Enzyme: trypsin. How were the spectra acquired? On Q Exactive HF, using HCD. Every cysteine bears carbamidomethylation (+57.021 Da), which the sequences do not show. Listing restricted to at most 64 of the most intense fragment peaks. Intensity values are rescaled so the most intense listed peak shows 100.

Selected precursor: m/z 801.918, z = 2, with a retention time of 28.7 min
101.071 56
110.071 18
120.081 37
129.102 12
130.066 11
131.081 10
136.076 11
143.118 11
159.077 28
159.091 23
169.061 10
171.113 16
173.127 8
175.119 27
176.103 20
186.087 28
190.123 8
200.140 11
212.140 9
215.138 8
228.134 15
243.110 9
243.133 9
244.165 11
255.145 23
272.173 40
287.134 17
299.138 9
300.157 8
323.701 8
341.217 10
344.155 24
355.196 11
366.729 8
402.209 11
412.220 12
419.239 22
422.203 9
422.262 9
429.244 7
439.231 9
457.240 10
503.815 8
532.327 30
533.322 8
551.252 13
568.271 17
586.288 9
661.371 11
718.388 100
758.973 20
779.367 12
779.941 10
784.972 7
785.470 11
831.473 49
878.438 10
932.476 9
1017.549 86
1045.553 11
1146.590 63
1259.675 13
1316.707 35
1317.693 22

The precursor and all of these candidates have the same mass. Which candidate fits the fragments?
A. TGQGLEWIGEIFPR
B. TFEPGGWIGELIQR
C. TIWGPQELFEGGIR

A.

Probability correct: 99%
Peak identities: 718.388 y6+, 1017.549 y8+, 1146.590 y9+, 101.071 imm(Q), 831.473 y7+, 272.173 y2+, 120.081 imm(F), 1316.707 y11+, 532.327 y4+, 186.087 internal-GQ, 159.077 b2+, 175.119 y1+, 344.155 b4+, 255.145 y2-NH3+, 159.091 imm(W), 419.239 y3+, 568.271 b6-H2O+, 287.134 b3+, 171.113 internal-GL, 1259.675 y10+, 143.118 internal-GL-CO, 661.371 y5+, 402.209 y3-NH3+, 457.240 b5+, 131.081 a2+, 243.110 internal-GQG, 586.288 b6+, 243.133 internal-LE, 439.231 b5-H2O+, 215.138 internal-LE-CO, 300.157 internal-GLE, 429.244 a5+